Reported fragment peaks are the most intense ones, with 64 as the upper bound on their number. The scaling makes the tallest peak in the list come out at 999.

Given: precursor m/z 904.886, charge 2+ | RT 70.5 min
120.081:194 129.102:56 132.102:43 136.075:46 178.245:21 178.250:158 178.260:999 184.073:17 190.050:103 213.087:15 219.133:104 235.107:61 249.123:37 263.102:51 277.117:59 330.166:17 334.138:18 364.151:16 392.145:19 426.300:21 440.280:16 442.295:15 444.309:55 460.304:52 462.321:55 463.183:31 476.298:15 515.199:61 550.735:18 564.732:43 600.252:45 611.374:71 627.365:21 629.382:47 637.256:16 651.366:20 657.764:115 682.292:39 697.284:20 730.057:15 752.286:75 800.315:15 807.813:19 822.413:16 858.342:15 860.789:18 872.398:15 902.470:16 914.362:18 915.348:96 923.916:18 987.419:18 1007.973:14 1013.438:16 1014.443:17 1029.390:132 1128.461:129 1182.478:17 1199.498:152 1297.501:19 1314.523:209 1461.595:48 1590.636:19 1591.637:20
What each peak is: 1314.523 b12, 120.081 Imm-F, 1199.498 b11, 1029.390 b9, 1128.461 b10, 657.764 b12 2+, 219.133 y2, 915.348 b8, 752.286 b7, 515.199 b9 2+, 1461.595 b13, 136.075 Imm-Y, 600.252 b11 2+, 132.102 y1, 564.732 b10 2+, 463.183 int(ADFE), 1591.637 b14 13C, 1297.501 b12-NH3, 392.145 int(DFE), 1590.636 b14, 334.138 int(ADF), 330.166 y3-H2O, 1182.478 b11-NH3, 364.151 int(FES), 637.256 int(PDDTHA), 213.087 b2
Best match: DPDDTHAYNVADFESL, probability 99%
Mods: none
Monoisotopic mass: 1807.7537 Da
Cleavages seen: 10 of 15
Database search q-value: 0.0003
Protein match: Collagen alpha-1(XII) chain (COL12A1, Q99715)
Residues: 1349-1364
Residues the ladder does not order: D1-P2, D3-A7

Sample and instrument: Taxon: Homo sapiens. The sample: material: brain tumor tissue; clinical group: medulloblastoma; extract: HLA class II immunoprecipitation (Tü39 and L243). No protease step here; the peptides were measured undigested. Instrument used: Orbitrap Fusion Lumos. Fragmentation used: HCD.